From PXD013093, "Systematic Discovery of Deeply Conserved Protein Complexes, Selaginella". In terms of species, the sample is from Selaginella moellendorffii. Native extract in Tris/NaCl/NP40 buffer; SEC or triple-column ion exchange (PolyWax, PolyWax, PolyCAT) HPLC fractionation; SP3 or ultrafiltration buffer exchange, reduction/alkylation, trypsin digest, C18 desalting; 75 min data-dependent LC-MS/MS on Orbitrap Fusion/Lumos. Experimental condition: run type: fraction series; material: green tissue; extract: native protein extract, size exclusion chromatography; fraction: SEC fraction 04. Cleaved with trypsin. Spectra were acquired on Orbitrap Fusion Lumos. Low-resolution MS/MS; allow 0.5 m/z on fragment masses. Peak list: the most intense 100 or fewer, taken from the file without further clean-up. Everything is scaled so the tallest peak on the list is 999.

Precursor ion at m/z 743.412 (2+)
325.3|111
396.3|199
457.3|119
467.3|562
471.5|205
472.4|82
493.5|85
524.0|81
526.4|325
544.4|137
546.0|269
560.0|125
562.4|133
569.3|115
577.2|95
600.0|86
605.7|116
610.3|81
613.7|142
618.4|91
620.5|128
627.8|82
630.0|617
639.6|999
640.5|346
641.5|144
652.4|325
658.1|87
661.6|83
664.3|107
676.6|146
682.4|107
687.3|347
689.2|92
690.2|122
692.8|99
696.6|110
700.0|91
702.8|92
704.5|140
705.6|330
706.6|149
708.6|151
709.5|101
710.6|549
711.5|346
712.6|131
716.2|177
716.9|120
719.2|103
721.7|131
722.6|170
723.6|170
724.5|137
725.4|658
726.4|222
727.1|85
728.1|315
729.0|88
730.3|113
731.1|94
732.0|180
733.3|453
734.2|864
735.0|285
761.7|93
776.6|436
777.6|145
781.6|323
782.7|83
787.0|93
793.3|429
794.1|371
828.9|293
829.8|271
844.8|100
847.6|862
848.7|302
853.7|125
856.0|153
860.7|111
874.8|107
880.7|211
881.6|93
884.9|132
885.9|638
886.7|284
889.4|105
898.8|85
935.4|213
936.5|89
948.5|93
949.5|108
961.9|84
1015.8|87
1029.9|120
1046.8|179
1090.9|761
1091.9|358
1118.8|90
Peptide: (+42.01)-ANPAPIVAAPAPAQR 99%
Modified residues: acetylation on the N-terminus
Chemical formula: C66H108N20O19
Matched intensity: 35%
Bonds covered: 9 of 14
Species: Selaginella moellendorffii
Precursor neutral mass: 1484.809 Da
Labelled peaks: 471.5: y4 | 639.6: y6 | 710.6: y7 | 781.6: y8 | 880.7: y9 | 1090.9: y11 | 630.0: y13++ | 687.3: y14++ | 325.3: b3 | 396.3: b4 | 705.6: b7 | 776.6: b8 | 847.6: b9 | 1015.8: b11 | 472.4: y4 iso1 | 640.5: y6 iso1 | 706.6: b7 iso1 | 777.6: b8 iso1 | 782.7: y8 iso1 | 848.7: b9 iso1 | 881.6: y9 iso1 | 1091.9: y11 iso1